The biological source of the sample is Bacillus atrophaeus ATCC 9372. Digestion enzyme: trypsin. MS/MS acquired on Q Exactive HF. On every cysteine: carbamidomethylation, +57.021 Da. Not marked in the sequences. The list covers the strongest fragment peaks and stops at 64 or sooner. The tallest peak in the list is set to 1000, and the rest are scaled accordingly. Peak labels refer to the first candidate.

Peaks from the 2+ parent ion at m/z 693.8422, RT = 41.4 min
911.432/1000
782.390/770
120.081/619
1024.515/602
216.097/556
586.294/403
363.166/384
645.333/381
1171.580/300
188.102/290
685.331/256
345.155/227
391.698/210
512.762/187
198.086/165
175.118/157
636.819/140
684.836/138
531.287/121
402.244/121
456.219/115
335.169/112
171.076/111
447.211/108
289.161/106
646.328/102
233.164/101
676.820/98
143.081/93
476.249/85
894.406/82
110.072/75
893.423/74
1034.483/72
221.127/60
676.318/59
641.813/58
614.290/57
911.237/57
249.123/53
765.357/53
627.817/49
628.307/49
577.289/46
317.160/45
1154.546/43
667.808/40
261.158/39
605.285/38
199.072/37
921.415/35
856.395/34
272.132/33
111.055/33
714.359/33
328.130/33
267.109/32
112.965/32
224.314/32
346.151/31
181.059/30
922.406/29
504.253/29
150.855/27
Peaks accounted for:
* 175.118 = y1 +R
* 289.161 = y2 +N
* 402.244 = y3 +I
* 531.287 = y4 +E
* 645.333 = y5 +N
* 782.390 = y6 +H
* 391.698 = y6^2
* 911.432 = y7 +E
* 456.219 = y7^2
* 1024.515 = y8 +I
* 512.762 = y8^2
* 1171.580 = y9 +F
* 586.294 = y9^2
* 636.819 = y10^2 +T
* 216.097 = b2 +NT
* 363.166 = b3 +F
* 476.249 = b4 +I
* 605.285 = b5 +E
* 856.395 = b7 +HN
* 272.132 = y2-NH3
* 628.307 = y5-NH3
* 765.357 = y6-NH3
* 893.423 = y7-H2O
* 894.406 = y7-NH3
* 447.211 = y7-H2O^2
* 504.253 = y8-NH3^2
* 1154.546 = y9-NH3
* 577.289 = y9-H2O^2
* 627.817 = y10-H2O^2
* 198.086 = b2-H2O
* 199.072 = b2-NH3
* 345.155 = b3-H2O
* 188.102 = a2
* 335.169 = a3
* 684.836 = precursor-H2O^2
* 685.331 = precursor-NH3^2
* 221.127 = internal-TF-CO
* 233.164 = internal-FI-CO
* 249.123 = internal-TF
* 261.158 = internal-FI
* 267.109 = internal-EH
* 110.072 = H immonium
* 120.081 = F immonium
Peptide matches:
1) NTFIEHNEINR (confidence 99%)
Chemical formula: C59H91N19O20; Monoisotopic mass: 1385.6688 Da; Precursor mass error: +0.8 ppm; Share of listed intensity explained: 88%; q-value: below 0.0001; Protein: Ribonuclease J (rnj, A0ABM5LVU7); Species: Bacillus atrophaeus; Measured neutral mass: 1385.670 Da